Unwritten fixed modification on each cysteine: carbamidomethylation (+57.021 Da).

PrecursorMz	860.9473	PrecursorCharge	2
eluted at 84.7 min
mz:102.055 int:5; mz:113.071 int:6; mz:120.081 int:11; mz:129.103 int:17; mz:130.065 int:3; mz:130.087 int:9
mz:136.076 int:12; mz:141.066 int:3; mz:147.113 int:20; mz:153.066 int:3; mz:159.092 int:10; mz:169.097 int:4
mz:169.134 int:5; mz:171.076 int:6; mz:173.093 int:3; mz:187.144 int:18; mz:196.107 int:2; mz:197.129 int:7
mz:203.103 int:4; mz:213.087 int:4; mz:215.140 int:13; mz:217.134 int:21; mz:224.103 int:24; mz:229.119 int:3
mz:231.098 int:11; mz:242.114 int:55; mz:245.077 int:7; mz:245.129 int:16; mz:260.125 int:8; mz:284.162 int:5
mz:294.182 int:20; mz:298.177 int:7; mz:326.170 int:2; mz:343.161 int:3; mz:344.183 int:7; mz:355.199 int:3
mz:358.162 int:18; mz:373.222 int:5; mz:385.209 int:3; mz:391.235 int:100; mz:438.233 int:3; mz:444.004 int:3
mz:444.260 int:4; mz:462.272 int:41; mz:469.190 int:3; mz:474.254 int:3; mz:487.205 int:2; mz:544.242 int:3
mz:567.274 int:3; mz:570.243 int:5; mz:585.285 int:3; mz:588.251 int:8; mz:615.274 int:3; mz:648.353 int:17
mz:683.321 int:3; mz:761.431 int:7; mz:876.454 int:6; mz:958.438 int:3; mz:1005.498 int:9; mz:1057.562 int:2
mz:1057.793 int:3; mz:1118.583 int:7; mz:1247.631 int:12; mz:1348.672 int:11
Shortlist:
- ASTLTELEDIWAPFK - 99%
Mods: none | Calculated mass: 1719.8720 Da | Matched intensity: 81% | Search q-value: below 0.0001 | Order taken from the database: A1-T3
Peak assignments: {"391.24": "y3+", "242.11": "b3-H2O+", "462.27": "y4+", "217.13": "int. PF-CO", "147.11": "y1+", "294.18": "y2+", "187.14": "int. TL-CO", "358.16": "int. LED", "129.10": "y1-H2O+", "648.35": "y5+", "245.13": "int. PF", "215.14": "int. TL", "1247.63": "y10+", "1348.67": "y11+", "120.08": "immonium F", "231.10": "int. TE", "159.09": "immonium W", "130.09": "y1-NH3+", "1005.50": "y8+", "260.13": "b3+", "197.13": "int. TL-H2O", "344.18": "int. LTE", "761.43": "y6+", "1118.58": "y9+", "245.08": "int. ED", "876.45": "y7+", "102.06": "immonium E", "373.22": "y3-H2O+", "169.10": "int. AP", "213.09": "int. TE-H2O", "444.26": "y4-H2O+", "203.10": "int. TE-CO", "585.29": "b6-H2O+", "229.12": "int. DI", "474.25": "b5+", "544.24": "int. EDIW", "141.07": "b2-H2O+", "355.20": "b4-H2O+", "326.17": "int. LTE-H2O", "487.21": "int. ELED"}

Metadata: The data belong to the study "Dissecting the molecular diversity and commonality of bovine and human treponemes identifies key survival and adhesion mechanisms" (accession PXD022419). The sample: material: cell pellet. Enzymatic digestion was performed using trypsin. Spectrometer: Q Exactive.